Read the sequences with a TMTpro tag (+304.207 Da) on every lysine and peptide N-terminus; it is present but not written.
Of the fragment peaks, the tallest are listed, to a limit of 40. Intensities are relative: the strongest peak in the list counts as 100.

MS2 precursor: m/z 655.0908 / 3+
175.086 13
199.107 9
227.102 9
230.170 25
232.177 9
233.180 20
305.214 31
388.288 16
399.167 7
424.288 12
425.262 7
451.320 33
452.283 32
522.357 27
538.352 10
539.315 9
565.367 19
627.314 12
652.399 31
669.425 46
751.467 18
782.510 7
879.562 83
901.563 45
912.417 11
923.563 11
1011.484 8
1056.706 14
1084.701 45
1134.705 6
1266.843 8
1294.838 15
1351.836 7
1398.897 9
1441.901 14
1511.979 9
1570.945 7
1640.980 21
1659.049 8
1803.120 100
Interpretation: FLSKPIFAK
How sure: 0.99
Mods: only the fixed ones; Share of listed intensity explained: 53%; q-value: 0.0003; Neutral mass: 1962.251 Da; Stretches of unproven order: none
Explained peaks: 451.320 (y1 +K), 522.357 (y2 +A), 669.425 (y3 +F), 782.510 (y4 +I), 879.562 (y5 +P), 1398.897 (y7 +SK), 1511.979 (y8 +L), 452.283 (b1 +F), 565.367 (b2 +L), 652.399 (b3 +S), 1084.701 (b4 +K), 1294.838 (b6 +PI), 1441.901 (b7 +F), 424.288 (a1), 1056.706 (a4), 1266.843 (a6), 305.214 (cleaved tag)

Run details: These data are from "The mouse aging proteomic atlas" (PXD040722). The sample originates from Mus musculus. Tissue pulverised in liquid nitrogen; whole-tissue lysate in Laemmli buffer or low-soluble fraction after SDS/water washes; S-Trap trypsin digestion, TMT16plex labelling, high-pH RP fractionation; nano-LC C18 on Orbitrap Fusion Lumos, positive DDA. The sample: strain: C57BL/6J; genotype: wild type; mixed in run: ages 6, 15, 24 and 30 months. The digestion used trypsin. Instrument for these spectra: Orbitrap Fusion Lumos.